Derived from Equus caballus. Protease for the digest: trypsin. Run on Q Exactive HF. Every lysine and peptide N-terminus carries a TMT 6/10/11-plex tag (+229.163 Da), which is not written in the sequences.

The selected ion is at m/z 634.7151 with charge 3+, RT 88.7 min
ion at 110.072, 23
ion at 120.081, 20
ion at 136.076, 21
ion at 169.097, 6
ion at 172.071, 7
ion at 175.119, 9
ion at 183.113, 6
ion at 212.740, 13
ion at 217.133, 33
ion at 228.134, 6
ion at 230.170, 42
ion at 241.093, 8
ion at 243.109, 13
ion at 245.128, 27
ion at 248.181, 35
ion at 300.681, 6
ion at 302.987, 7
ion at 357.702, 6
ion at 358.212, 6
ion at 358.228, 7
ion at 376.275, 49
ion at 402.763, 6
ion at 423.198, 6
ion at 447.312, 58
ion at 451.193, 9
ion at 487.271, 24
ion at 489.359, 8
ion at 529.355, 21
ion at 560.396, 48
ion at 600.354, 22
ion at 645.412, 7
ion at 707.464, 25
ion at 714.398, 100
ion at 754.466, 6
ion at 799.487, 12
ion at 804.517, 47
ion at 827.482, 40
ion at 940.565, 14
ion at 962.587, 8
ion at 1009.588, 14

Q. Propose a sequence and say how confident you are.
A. QELNILSAPFLAK
Est. probability: 99%

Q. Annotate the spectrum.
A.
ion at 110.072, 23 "none"
ion at 120.081, 20 "imm. F"
ion at 136.076, 21 "none"
ion at 169.097, 6 "int(AP)"
ion at 172.071, 7 "none"
ion at 175.119, 9 "none"
ion at 183.113, 6 "none"
ion at 212.740, 13 "none"
ion at 217.133, 33 "int(PF-CO)"
ion at 228.134, 6 "int(LN)"
ion at 230.170, 42 "cleaved tag"
ion at 241.093, 8 "none"
ion at 243.109, 13 "none"
ion at 245.128, 27 "int(PF)"
ion at 248.181, 35 "none"
ion at 300.681, 6 "none"
ion at 302.987, 7 "none"
ion at 357.702, 6 "none"
ion at 358.212, 6 "int(PFL)"
ion at 358.228, 7 "b1+"
ion at 376.275, 49 "y1+"
ion at 402.763, 6 "y5++"
ion at 423.198, 6 "none"
ion at 447.312, 58 "y2+"
ion at 451.193, 9 "none"
ion at 487.271, 24 "b2+"
ion at 489.359, 8 "none"
ion at 529.355, 21 "none"
ion at 560.396, 48 "y3+"
ion at 600.354, 22 "b3+"
ion at 645.412, 7 "none"
ion at 707.464, 25 "y4+"
ion at 714.398, 100 "b4+"
ion at 754.466, 6 "none"
ion at 799.487, 12 "a5+"
ion at 804.517, 47 "y5+"
ion at 827.482, 40 "b5+"
ion at 940.565, 14 "b6+"
ion at 962.587, 8 "y7+"
ion at 1009.588, 14 "b7-H2O+"

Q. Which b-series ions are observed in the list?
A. b1, b2, b3, b4, b5 and b6.

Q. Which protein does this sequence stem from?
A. Alpha-hemoglobin-stabilizing protein (AHSP, F6RTV5), residues 72 to 84.

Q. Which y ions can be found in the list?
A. y1, y2, y3, y4, y5 and y7.